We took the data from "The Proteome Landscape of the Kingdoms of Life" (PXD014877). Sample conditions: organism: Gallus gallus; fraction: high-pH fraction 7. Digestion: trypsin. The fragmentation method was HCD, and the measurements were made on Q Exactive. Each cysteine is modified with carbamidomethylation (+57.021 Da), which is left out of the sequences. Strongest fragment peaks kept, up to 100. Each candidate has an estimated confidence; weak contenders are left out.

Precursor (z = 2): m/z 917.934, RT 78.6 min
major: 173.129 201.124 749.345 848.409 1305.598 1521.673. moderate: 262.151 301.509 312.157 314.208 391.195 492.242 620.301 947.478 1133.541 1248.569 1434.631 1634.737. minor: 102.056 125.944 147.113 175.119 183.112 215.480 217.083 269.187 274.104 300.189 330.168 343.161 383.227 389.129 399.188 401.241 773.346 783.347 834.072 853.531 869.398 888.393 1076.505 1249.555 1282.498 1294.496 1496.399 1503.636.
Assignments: 175.119 -> y1; 262.151 -> y2; 391.195 -> y3; 492.242 -> y4; 620.301 -> y5; 749.345 -> y6; 848.409 -> y7; 947.478 -> y8; 1133.541 -> y10; 1248.569 -> y11; 1305.598 -> y12; 1434.631 -> y13; 1521.673 -> y14; 1634.737 -> y15; 201.124 -> b2; 314.208 -> b3; 401.241 -> b4; 888.393 -> b9; 183.112 -> b2-H2O; 383.227 -> b4-H2O; 173.129 -> a2; 217.083 -> SE internal; 274.104 -> SEG internal; 312.157 -> ISE-H2O internal; 330.168 -> ISE internal; 389.129 -> SEGD internal; 102.056 -> immonium E
Candidate peptides:
- TVISEGDGEVVEQTESR (confident)
Mods: none
Calculated mass: 1833.8592 Da
Share of listed intensity explained: 88%
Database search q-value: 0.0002
Taxon: Gallus gallus
Residues the ladder does not order: T1-V2, G8-E9